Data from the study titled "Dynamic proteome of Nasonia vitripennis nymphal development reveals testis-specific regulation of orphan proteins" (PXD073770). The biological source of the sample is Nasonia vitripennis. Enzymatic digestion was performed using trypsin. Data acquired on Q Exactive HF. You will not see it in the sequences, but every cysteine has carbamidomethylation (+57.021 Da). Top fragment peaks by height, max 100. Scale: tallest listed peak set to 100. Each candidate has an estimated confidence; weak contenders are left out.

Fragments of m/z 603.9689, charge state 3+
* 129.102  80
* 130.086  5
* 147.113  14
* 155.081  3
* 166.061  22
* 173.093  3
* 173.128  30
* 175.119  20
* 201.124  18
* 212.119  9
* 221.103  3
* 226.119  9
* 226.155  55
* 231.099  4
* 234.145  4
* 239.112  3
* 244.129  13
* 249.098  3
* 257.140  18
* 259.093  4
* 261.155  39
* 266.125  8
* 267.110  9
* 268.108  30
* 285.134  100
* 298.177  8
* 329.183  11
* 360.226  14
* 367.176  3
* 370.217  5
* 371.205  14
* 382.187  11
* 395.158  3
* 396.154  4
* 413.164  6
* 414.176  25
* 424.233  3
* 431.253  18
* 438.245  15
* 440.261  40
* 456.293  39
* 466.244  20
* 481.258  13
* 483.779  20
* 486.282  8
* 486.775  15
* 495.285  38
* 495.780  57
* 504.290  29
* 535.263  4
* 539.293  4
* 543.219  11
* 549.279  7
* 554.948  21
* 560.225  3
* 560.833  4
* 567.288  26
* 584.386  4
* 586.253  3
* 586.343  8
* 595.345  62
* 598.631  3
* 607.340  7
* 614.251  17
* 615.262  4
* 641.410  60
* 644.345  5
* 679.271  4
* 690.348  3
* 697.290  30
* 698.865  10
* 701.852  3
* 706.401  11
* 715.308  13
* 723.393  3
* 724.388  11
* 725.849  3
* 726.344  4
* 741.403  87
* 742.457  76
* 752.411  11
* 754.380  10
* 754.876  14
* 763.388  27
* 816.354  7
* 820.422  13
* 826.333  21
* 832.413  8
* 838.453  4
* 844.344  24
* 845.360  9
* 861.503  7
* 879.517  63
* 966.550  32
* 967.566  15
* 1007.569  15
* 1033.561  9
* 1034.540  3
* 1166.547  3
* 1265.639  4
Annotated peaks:
147.113 → y1 +K
261.155 → y2 +N
360.226 → y3 +V
644.345 → y5 +FH
741.403 → y6 +P
371.205 → y6++
966.550 → y8 +PK
483.779 → y8++
698.865 → y12++
466.244 → y12+++
763.388 → y13++ +E
554.948 → y14+++ +H
285.134 → b2 +FH
414.176 → b3 +E
543.219 → b4 +E
614.251 → b5 +A
715.308 → b6 +T
844.344 → b7 +E
1166.547 → b10 +PKP
725.849 → b12++ +FH
129.102 → y1-H2O
130.086 → y1-NH3
244.129 → y2-NH3
539.293 → y9-H2O++
690.348 → y12-NH3++
754.380 → y13-H2O++
754.876 → y13-NH3++
697.290 → b6-H2O
826.333 → b7-H2O
257.140 → a2
816.354 → a7
382.187 → internal PFH
396.154 → internal HEE
481.258 → internal PFHV
706.401 → internal PKPFHV
Match: FHEEATEPKPFHVNK
How sure: almost certain
Other possibilities: none close
Modifications: none
Intensity explained: 43%
Backbone bonds with an ion: 12 of 14
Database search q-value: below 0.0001
Precursor neutral mass: 1808.885 Da